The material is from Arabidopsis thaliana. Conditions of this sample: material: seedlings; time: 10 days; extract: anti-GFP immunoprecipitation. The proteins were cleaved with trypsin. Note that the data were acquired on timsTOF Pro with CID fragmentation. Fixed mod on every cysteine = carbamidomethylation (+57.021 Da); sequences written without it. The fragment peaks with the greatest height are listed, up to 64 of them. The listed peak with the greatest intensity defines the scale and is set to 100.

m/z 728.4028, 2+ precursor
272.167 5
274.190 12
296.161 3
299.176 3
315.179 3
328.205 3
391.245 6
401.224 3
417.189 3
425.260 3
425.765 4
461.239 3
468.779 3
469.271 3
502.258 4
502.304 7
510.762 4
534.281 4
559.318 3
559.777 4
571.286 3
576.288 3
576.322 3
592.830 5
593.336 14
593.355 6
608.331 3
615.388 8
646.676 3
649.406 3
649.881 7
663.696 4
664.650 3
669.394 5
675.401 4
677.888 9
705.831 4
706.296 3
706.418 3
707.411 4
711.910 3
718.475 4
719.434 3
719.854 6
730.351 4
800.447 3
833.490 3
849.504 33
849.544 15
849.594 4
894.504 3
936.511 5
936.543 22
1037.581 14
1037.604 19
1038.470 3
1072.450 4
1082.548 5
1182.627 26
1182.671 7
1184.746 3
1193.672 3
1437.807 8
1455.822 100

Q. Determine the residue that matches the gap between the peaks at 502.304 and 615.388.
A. The step is 113.084; leucine or isoleucine (L/I) has residue mass 113.084 and matches it.

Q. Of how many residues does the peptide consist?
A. 13 amino acid residues.

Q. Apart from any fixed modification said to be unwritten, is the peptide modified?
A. None.

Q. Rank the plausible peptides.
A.
* TGLFTSPHLIDVR | secure, 99%

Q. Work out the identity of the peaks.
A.
b3 272.167
y2 274.190
b4-H2O 401.224
y7^2 425.260
y7^2 M+1 425.765
y4 502.304
int PHLID 576.322
y10^2 592.830
y5 615.388
y12^2 677.888
y7 849.504
b9-H2O 936.511
y8 936.543
y9 1037.581
b11 1182.627

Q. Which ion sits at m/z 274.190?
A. The ion observed at m/z 274.190 is y2. It represents the last 2 residues (VR), charge 1+.

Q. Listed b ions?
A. b3 and b11.

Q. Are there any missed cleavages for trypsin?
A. No site was missed.

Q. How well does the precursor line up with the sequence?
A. A theoretical m/z of 728.4014 puts the error at +2.0 ppm.